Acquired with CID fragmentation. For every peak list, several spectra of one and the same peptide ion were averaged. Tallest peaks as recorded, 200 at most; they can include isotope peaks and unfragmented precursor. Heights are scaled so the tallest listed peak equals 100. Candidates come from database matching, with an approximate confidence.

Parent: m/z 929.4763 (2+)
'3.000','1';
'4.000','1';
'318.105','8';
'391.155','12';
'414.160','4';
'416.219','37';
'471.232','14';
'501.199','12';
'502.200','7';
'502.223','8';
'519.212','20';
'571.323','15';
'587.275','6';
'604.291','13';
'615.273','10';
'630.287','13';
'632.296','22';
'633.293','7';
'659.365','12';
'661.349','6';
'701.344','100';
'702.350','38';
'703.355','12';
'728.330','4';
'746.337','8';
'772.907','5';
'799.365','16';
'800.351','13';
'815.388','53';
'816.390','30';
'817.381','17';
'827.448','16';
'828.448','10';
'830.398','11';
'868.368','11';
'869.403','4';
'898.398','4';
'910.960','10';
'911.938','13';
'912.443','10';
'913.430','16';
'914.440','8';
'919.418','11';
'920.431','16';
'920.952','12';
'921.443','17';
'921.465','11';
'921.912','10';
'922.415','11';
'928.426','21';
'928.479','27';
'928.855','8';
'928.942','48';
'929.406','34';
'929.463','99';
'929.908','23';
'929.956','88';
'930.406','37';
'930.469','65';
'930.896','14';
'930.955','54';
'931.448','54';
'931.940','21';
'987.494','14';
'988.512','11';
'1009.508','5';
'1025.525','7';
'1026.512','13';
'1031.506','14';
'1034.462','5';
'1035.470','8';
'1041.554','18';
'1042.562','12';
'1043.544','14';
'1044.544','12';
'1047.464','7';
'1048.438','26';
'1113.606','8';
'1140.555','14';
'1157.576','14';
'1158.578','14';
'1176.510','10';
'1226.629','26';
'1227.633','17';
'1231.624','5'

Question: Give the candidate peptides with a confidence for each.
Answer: EFNQINALLNPSTPGSR
Assignment confidence: very strong

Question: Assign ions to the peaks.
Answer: 391.16: b3 | 416.22: y4 | 501.20: b4-H2O | 502.20: b4-H2O+i | 519.21: b4 | 587.28: y6-NH3 | 604.29: y6 | 615.27: b5-NH3 | 632.30: b5 | 633.29: b5+i | 661.35: y13-H2O^2 | 701.34: y7 | 702.35: y7+i | 703.36: y7+2i | 728.33: b6-H2O | 746.34: b6 | 799.37: b7-H2O | 800.35: b7-NH3 | 815.39: y8 | 816.39: y8+i | 817.38: b7 | 913.43: b8-NH3 | 914.44: b8-NH3+i | 920.95: prec-NH3^2 | 921.44: prec-NH3^2+i | 921.47: prec-NH3^2+i | 929.46: prec^2 | 929.96: prec^2+i | 930.47: prec^2+2i | 930.96: prec^2+3i | 1025.53: b9-H2O | 1026.51: b9-NH3 | 1041.55: y10 | 1042.56: y10+i | 1043.54: b9 | 1044.54: b9+i | 1140.56: b10-NH3 | 1157.58: b10 | 1158.58: b10+i | 1226.63: y12 | 1227.63: y12+i

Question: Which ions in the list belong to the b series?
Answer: b3, b4, b5, b6, b7, b9 and b10.

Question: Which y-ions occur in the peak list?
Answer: y4, y6, y7, y8, y10 and y12.

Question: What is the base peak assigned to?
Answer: You are looking at y7 at m/z 701.344, which corresponds to the last 7 residues (PSTPGSR), charge 1+.